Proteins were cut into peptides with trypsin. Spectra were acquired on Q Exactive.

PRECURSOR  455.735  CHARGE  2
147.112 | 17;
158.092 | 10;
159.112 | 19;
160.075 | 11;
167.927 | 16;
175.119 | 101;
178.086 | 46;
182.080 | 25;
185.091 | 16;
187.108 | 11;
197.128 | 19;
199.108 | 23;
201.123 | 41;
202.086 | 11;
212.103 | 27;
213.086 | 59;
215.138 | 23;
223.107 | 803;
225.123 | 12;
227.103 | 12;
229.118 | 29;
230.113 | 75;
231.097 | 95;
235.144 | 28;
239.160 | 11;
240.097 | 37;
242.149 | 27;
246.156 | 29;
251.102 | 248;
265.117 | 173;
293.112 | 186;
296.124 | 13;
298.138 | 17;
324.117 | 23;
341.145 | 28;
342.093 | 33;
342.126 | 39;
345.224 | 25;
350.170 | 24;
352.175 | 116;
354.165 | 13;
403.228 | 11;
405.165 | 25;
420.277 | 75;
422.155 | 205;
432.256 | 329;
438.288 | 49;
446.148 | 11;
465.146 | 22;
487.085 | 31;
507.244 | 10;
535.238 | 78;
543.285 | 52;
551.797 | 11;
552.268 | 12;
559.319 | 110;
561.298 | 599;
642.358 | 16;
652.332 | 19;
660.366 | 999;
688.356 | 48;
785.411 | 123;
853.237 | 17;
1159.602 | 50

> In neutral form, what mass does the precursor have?
Applying (m/z − 1.00728) × 2 yields 909.455 Da.

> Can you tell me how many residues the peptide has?
Its length is 8 residues.

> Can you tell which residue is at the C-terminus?
Arginine, written R.

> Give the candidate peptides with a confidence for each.
SYVESVAR (confidence 99%)

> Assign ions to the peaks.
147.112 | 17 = ?;
158.092 | 10 = y1-NH3;
159.112 | 19 = internal SV-CO;
160.075 | 11 = ?;
167.927 | 16 = ?;
175.119 | 101 = y1;
178.086 | 46 = ?;
182.080 | 25 = ?;
185.091 | 16 = ?;
187.108 | 11 = internal SV;
197.128 | 19 = ?;
199.108 | 23 = ?;
201.123 | 41 = internal VE-CO;
202.086 | 11 = ?;
212.103 | 27 = ?;
213.086 | 59 = ?;
215.138 | 23 = ?;
223.107 | 803 = a2;
225.123 | 12 = ?;
227.103 | 12 = ?;
229.118 | 29 = internal VE;
230.113 | 75 = ?;
231.097 | 95 = ?;
235.144 | 28 = ?;
239.160 | 11 = ?;
240.097 | 37 = ?;
242.149 | 27 = ?;
246.156 | 29 = y2;
251.102 | 248 = b2;
265.117 | 173 = ?;
293.112 | 186 = ?;
296.124 | 13 = ?;
298.138 | 17 = ?;
324.117 | 23 = ?;
341.145 | 28 = ?;
342.093 | 33 = ?;
342.126 | 39 = ?;
345.224 | 25 = y3;
350.170 | 24 = b3;
352.175 | 116 = ?;
354.165 | 13 = ?;
403.228 | 11 = ?;
405.165 | 25 = ?;
420.277 | 75 = ?;
422.155 | 205 = ?;
432.256 | 329 = y4;
438.288 | 49 = ?;
446.148 | 11 = ?;
465.146 | 22 = ?;
487.085 | 31 = ?;
507.244 | 10 = ?;
535.238 | 78 = ?;
543.285 | 52 = y5-H2O;
551.797 | 11 = ?;
552.268 | 12 = ?;
559.319 | 110 = ?;
561.298 | 599 = y5;
642.358 | 16 = y6-H2O;
652.332 | 19 = ?;
660.366 | 999 = y6;
688.356 | 48 = ?;
785.411 | 123 = ?;
853.237 | 17 = ?;
1159.602 | 50 = ?